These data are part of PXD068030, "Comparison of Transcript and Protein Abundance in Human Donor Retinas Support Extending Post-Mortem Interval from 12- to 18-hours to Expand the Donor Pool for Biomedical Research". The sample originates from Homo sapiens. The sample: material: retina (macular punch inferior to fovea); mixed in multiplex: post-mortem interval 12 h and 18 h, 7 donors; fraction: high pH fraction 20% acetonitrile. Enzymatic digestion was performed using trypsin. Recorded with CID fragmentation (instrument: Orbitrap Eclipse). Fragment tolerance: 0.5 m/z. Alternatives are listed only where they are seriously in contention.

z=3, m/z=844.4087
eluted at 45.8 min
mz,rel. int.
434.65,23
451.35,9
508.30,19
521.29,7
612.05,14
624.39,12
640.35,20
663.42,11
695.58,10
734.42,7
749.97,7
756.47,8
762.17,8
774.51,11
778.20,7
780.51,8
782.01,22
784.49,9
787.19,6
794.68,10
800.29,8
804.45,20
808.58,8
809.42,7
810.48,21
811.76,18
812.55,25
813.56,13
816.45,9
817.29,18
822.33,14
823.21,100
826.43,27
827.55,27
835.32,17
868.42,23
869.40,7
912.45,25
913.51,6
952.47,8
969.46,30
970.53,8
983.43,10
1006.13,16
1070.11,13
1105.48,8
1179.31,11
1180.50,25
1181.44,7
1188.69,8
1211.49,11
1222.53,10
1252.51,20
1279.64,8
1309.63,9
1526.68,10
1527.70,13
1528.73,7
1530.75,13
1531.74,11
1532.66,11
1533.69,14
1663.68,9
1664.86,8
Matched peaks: y(4) at 521.29, y(7) at 868.42, y(8) at 983.43, y(11) at 1222.53, y(11)^2+ at 612.05, y(12) at 1279.64, y(15)^2+ at 782.01, y(16)^2+ at 810.48, b(3) at 624.39, b(4) at 784.49, b(6) at 912.45, b(7) at 969.46, b(10) at 1252.51, b(11) at 1309.63, b(15) at 1663.68, b(18)^2+ at 1006.13, b(19)^2+ at 1070.11, b(21)^2+ at 1179.31, b(7)-NH3 at 952.47, b(14)-H2O at 1530.75, a(4) at 756.47, y(12)^2+ or y(5)-H2O at 640.35, b(15)-H2O^2+ or b(5)-H2O at 823.21, y(7) isotope at 869.40, b(6) isotope at 913.51, b(7) isotope at 970.53, b(14)-H2O isotope at 1531.74, b(15) isotope at 1664.86
Sequences that fit:
1. [+304.2071]-GYVC[+57.0215]GAGPGEGPAADPLHQAM[+15.9949]R (99%)
PTMs: a TMTpro tag on the N-terminus, carbamidomethylation on C4 and oxidation on M21
Chemical formula: C101[13C]7H168N30[15N]2O34S2
Monoisotopic mass: 2530.2018 Da
Backbone bonds with an ion: 11 of 21
Precursor neutral mass: 2530.204 Da